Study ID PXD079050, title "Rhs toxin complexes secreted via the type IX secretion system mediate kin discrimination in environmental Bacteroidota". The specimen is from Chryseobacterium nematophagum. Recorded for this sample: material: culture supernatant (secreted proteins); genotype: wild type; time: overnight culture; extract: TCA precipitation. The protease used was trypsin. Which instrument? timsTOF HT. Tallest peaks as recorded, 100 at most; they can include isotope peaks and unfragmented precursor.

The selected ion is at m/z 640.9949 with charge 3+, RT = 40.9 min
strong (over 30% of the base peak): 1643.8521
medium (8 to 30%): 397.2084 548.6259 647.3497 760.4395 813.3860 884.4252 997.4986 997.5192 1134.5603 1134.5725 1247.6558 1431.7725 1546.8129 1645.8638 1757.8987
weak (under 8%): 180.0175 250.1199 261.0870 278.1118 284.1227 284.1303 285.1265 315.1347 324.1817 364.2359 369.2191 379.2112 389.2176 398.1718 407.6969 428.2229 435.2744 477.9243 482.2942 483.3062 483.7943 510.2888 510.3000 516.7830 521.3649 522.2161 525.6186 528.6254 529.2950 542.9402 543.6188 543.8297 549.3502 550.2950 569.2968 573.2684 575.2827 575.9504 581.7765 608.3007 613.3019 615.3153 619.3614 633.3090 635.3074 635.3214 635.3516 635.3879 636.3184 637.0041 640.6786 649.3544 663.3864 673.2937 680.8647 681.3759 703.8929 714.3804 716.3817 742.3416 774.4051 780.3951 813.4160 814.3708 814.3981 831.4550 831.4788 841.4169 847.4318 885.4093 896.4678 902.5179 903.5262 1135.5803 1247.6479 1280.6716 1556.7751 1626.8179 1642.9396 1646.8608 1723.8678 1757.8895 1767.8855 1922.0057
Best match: YNPDAIIHLAAESHVDR
Assignment confidence: 99%
PTMs: none
Chemical formula: C84H129N25O27
Error: +7.2 ppm
Bonds covered: 13 of 16
Species: Chryseobacterium nematophagum
Fragment annotation: a2 250.1199, b2-NH3 261.0870, b2 278.1118, internal-PDA 284.1227, internal-IIH 364.2359, y3 389.2176, internal-PDAI 397.2084, internal-PDAII 510.2888, y5 613.3019, y11-H2O^2 615.3153, p-NH3^3 635.3214, internal-PDAIIH 647.3497, y12^2 680.8647, y13^2 716.3817, y6 742.3416, y7 813.3860, y15-H2O^2 813.4160, y8 884.4252, y9 997.4986, y10 1134.5603, y11 1247.6479, y13 1431.7725, y14 1546.8129, y15-NH3 1626.8179, y15 1643.8521, y16 1757.8895